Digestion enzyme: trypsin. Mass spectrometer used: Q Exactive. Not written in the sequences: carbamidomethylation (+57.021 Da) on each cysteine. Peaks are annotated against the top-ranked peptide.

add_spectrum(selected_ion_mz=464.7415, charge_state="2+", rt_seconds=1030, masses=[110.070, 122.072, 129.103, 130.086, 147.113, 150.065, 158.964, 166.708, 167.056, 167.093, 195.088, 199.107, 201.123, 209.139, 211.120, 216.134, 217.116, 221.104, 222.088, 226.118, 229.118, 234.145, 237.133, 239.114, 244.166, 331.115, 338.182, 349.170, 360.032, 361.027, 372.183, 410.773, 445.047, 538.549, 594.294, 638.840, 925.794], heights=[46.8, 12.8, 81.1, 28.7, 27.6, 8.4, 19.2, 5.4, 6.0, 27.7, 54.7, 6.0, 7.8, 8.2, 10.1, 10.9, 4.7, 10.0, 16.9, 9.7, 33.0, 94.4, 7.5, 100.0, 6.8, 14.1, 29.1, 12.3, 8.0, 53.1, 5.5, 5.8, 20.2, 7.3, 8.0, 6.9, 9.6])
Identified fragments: 147.11 y1 +K, 234.15 y2 +S, 349.17 y3 +D, 239.11 b2 +TH, 338.18 b3 +V, 129.10 y1-18, 130.09 y1-17, 216.13 y2-18, 217.12 y2-17, 221.10 b2-18, 211.12 a2, 201.12 internal-VE-28, 209.14 internal-HV-28, 229.12 internal-VE, 237.13 internal-HV, 110.07 Imm-H
Leading candidate: THVEIDSK
Probability correct: 99%
Calculated monoisotopic mass: 927.4662 Da; Explained intensity: 62%; Bond coverage: 5 of 7; Source protein: Serine hydroxymethyltransferase (glyA, A0A0B7GS79); Measured neutral mass: 927.468 Da; Order taken from the database: T1-H2, E4-I5